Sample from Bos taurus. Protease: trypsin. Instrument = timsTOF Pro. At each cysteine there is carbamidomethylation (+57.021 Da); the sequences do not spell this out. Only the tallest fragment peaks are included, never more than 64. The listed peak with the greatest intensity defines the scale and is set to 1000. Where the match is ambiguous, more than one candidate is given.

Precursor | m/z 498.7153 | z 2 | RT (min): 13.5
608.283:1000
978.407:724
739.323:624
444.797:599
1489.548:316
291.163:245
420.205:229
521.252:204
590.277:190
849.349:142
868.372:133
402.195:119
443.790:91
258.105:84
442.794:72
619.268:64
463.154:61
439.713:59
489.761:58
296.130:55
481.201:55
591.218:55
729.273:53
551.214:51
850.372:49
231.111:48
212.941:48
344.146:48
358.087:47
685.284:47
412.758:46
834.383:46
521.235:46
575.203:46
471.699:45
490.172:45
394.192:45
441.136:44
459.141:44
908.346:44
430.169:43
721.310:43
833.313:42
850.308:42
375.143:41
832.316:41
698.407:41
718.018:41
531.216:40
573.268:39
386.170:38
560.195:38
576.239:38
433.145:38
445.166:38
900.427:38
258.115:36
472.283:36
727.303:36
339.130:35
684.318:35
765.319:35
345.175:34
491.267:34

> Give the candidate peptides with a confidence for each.
QEMSTEGSK
Certainty: firm, 99%

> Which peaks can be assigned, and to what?
b2 258.105, y3 291.163, y6-NH3++ 296.130, y4-H2O 402.195, y4 420.205, y5 521.252, b5-NH3 560.195, y6-H2O 590.277, y6 608.283, y7-H2O 721.310, y7 739.323, y8 868.372

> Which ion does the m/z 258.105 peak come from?
The peak at m/z 258.105 is assigned to b2, which represents the first 2 residues (QE), charge 1+.

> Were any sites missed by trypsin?
Count: 0.